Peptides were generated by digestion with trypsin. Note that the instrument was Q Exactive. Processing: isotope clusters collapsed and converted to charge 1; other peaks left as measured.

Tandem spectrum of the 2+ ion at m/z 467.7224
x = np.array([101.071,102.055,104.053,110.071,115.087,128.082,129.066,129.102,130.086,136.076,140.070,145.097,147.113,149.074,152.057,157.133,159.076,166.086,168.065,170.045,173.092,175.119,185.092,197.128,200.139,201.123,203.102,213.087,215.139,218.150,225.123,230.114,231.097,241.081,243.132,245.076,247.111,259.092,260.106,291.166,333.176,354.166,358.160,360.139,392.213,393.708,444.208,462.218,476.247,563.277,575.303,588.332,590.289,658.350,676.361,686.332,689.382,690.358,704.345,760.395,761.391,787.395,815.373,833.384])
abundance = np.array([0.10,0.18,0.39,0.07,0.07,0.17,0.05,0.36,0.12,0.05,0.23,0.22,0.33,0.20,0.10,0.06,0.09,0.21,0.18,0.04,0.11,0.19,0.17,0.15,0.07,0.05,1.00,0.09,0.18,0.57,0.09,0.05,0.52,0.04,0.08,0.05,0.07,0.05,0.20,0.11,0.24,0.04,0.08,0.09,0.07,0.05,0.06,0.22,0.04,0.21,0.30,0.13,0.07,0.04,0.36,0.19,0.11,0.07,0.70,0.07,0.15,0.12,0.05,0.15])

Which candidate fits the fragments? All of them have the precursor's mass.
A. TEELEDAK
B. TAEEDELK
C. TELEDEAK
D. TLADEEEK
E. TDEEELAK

Option: A; peptide: TEELEDAK.

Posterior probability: 0.99
Peaks accounted for: 147.113 y1 | 218.150 y2 | 333.176 y3 | 462.218 y4 | 575.303 y5 | 704.345 y6 | 833.384 y7 | 231.097 b2 | 360.139 b3 | 129.102 y1-H2O | 130.086 y1-NH3 | 200.139 y2-H2O | 201.123 y2-NH3 | 444.208 y4-H2O | 686.332 y6-H2O | 815.373 y7-H2O | 213.087 b2-H2O | 203.102 a2 | 215.139 int EL-CO | 225.123 int EL-H2O | 241.081 int EE-H2O | 243.132 int EL | 245.076 int ED | 259.092 int EE | 358.160 int LED | 102.055 imm(E)